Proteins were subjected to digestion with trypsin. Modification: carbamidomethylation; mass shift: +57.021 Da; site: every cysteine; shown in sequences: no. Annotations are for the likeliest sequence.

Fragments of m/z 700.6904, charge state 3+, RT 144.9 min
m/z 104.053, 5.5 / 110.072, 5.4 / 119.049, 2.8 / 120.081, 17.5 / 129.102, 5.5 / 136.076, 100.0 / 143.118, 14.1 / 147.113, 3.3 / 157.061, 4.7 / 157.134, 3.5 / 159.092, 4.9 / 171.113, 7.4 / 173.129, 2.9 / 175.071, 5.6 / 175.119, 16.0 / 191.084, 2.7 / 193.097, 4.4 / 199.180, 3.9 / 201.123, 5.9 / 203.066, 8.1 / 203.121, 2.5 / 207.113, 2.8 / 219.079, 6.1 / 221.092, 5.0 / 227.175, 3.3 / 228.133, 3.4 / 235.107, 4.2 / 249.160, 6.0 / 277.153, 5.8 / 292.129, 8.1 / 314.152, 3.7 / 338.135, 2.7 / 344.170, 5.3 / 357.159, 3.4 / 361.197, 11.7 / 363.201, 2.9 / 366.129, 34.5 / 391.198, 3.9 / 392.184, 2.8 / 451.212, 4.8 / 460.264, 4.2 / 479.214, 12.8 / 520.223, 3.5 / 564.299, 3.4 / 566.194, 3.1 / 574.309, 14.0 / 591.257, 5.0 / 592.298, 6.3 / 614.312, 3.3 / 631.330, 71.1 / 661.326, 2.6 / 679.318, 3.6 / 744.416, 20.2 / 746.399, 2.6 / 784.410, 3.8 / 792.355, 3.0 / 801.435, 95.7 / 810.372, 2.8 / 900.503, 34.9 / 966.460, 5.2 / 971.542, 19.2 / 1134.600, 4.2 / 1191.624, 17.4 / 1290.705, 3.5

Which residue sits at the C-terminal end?
Residue: arginine (R).

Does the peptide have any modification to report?
None.

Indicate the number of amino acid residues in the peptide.
19 residues long.

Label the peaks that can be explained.
M immonium (104.053); Y immonium (136.076); AV-CO internal (143.118); W immonium (159.092); AV internal (171.113); LS-CO internal (173.129); a2 (175.071); y1 (175.119); SM-CO internal (191.084); GY-CO internal (193.097); LL-CO internal (199.180); LS internal (201.123); b2 (203.066); YA-CO internal (207.113); SM internal (219.079); GY internal (221.092); LL internal (227.175); AVG internal (228.133); YA internal (235.107); YL-CO internal (249.160); YL internal (277.153); GYA internal (292.129); a3 (338.135); y2-NH3 (344.170); y2 (361.197); b3 (366.129); VGYA internal (391.198); DYL internal (392.184); y3 (460.264); b4 (479.214); a5 (564.299); y4 (574.309); b5 (592.298); y5 (631.330); b6-H2O (661.326); y6 (744.416); y7-NH3 (784.410); b7-H2O (792.355); y7 (801.435); b7 (810.372); y8 (900.503); b9 (966.460); y9 (971.542); y10 (1134.600); y11 (1191.624); y12 (1290.705)

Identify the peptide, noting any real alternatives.
SDYLLSMVGYAVGLGNVWR (99%)

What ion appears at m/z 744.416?
m/z 744.416 is labelled y6, which refers to the last 6 residues (LGNVWR), charge 1+.

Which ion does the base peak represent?
That peak, m/z 136.076, is Y immonium: the immonium ion of tyrosine.

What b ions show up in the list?
b2, b3, b4, b5, b7 and b9.